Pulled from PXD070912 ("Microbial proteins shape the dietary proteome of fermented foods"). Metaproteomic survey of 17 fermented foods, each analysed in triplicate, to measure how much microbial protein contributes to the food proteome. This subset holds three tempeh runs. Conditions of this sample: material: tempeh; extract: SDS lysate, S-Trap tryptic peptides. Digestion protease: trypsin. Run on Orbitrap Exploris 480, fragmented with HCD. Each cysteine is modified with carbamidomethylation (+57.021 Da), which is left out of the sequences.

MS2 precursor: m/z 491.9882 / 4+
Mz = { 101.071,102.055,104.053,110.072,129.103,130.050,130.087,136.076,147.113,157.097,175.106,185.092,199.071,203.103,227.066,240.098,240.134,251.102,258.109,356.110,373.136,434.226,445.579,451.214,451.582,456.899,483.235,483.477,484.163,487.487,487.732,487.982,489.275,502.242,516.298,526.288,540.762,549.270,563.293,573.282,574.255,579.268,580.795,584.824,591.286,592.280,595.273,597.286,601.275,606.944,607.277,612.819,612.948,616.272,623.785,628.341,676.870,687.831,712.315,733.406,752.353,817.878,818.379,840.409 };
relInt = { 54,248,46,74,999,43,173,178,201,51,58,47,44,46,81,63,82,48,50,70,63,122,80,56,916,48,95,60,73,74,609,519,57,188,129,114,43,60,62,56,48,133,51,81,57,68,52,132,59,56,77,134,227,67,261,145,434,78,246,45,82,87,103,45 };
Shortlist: {"KTTMEKGGEYKDYSAEK": 0.99}
Modified residues: none | Molecular formula: C84H133N21O31S | Calculated monoisotopic mass: 1963.9197 Da | Precursor error: +2.0 ppm | Bond coverage: 13 of 16 | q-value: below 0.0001 | Observed mass: 1963.924 Da
Identified fragments:
147.113,y1
434.226,y4
597.286,y5
712.315,y6
840.409,y7
502.242,y8(2+)
595.273,y10(2+)
623.785,y11(2+)
687.831,y12(2+)
752.353,y13(2+)
817.878,y14(2+)
579.268,y15(3+)
612.948,y16(3+)
591.286,b5
606.944,b16(3+)
129.103,y1-H2O
130.087,y1-NH3
157.097,b3-H2O(2+)
574.255,b5-NH3
487.487,prec-H2O(4+)
487.732,prec-NH3(4+)
102.055,Imm-E
104.053,Imm-M
136.076,Imm-Y
487.982,prec-NH3(4+) iso1
607.277,b16(3+) iso1
818.379,y14(2+) iso1